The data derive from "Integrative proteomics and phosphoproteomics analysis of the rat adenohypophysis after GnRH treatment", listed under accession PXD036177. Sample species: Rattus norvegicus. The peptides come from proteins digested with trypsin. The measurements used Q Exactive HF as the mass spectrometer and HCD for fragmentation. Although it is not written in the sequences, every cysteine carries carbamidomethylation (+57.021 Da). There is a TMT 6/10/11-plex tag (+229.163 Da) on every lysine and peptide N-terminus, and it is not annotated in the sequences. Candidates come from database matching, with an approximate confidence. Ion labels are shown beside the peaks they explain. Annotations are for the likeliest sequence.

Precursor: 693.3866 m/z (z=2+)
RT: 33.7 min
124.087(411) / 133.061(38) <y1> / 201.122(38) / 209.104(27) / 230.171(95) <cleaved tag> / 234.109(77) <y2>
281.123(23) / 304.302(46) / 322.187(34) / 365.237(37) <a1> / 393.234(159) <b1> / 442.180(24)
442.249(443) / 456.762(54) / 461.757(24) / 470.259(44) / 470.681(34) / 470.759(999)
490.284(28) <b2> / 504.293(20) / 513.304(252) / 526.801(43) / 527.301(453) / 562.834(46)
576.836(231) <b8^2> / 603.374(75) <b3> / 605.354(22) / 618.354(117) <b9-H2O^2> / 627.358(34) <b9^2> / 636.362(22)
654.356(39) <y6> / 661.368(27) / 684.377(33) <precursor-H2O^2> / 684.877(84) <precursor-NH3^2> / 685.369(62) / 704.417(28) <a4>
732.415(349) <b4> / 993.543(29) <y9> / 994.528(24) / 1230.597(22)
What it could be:
1. YPIEHGIITN [0.99]
Calculated monoisotopic mass: 1384.7554 Da; Mass error: +2.4 ppm; Explained intensity: 31%; Bond coverage: 6 of 9; Cleavage: one end was not made by the enzyme